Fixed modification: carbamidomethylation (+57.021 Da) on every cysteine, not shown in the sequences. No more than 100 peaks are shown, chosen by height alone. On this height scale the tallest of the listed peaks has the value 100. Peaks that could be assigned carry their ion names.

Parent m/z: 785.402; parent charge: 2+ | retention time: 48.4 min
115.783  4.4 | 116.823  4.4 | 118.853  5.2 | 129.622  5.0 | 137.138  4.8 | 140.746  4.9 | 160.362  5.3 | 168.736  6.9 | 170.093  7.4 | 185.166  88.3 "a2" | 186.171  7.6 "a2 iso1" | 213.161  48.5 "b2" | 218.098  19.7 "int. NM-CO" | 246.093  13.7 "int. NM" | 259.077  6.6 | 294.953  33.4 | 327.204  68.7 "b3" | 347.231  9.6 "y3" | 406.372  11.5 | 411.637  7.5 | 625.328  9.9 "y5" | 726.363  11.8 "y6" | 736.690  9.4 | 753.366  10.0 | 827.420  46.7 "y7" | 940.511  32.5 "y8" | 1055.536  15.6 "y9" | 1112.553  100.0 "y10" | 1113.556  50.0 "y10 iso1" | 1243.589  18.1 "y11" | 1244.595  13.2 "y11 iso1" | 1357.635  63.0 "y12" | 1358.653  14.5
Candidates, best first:
* LVNMGDLTTYDTVK, probability 0.99
Calculated mass: 1568.7756 Da | Cleavages seen: 9 of 13 | Taxon: Homo sapiens | Measured neutral mass: 1568.789 Da | Residues whose order the peaks leave open: L1-V2, Y10-D11, T12-K14

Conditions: Species sampled: Homo sapiens. Fragmentation = HCD.